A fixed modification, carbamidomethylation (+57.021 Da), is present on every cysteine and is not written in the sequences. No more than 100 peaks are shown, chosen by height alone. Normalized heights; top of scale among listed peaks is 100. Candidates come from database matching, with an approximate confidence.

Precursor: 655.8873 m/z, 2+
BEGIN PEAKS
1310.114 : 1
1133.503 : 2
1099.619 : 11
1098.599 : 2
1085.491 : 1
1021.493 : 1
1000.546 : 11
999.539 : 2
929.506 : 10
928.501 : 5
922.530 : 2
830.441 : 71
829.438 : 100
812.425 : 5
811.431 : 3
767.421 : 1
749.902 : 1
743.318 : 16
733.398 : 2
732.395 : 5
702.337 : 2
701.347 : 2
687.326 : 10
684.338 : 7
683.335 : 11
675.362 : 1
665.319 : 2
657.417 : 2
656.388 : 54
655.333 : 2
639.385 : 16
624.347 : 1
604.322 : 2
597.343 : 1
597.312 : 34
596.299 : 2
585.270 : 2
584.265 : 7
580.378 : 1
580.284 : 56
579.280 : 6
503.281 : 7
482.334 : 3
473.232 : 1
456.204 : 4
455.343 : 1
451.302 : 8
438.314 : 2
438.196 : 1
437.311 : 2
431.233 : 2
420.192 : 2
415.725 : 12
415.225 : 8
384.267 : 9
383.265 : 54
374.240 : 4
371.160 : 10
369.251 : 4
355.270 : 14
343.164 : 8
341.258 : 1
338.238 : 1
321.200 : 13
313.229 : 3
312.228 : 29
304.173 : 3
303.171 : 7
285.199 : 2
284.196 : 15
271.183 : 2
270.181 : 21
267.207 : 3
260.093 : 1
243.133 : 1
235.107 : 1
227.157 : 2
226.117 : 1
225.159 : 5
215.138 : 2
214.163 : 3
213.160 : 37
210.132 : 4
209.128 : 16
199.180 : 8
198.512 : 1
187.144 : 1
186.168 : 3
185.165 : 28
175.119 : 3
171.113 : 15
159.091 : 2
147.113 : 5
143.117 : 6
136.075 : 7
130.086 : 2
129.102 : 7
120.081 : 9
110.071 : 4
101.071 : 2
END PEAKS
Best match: LVVAVPGATEQVK, near certain, 99%
Mods: none
Calculated mass: 1309.7606 Da
Precursor mass error: -0.4 ppm
Matched intensity: 52%
Bonds covered: 10 of 12
From protein: rRNA biogenesis protein RRP5 (SMACR_00089, A0A8S8ZGI9)
Protein's organism: Sordaria macrospora
Observed mass: 1309.760 Da
Residues the ladder does not order: L1-V2, Q11-V12
Ions assigned:
829.438  y8+
830.441  y8+ 13C
383.265  b4+
213.160  b2+
312.228  b3+
185.165  a2+
270.181  int VVA
171.113  int VA
355.270  a4+
384.267  b4+ 13C
415.225  y8++
129.102  y1-H2O+
584.265  int PGATEQ
503.281  y4+
143.117  int VA-CO
732.395  y7+
812.425  y8-NH3+
147.113  y1+
928.501  y9+
369.251  int VVAV
374.240  y3+
214.163  b2+ 13C
313.229  b3+ 13C
186.168  a2+ 13C
482.334  b5+
811.431  y8-H2O+
999.539  y10+
733.398  y7+ 13C
271.183  int VVA 13C
1098.599  y11+
130.086  y1-NH3+
604.322  y5+
585.270  int PGATEQ 13C
101.071  imm. Q
675.362  y6+
226.117  int PGA

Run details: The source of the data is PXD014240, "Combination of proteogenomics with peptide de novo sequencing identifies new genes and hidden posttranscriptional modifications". Biological source: Sordaria macrospora. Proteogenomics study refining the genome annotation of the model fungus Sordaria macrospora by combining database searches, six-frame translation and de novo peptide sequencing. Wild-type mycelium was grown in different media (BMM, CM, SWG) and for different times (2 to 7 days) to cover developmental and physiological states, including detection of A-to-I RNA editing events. The sample: strain: R19027 (wild type); genotype: wild type; genome: PRJNA391581; material: mycelium; time: 7 days; medium: BMM liquid medium; method: trypsin digestion, pH 8. enzyme=trypsin.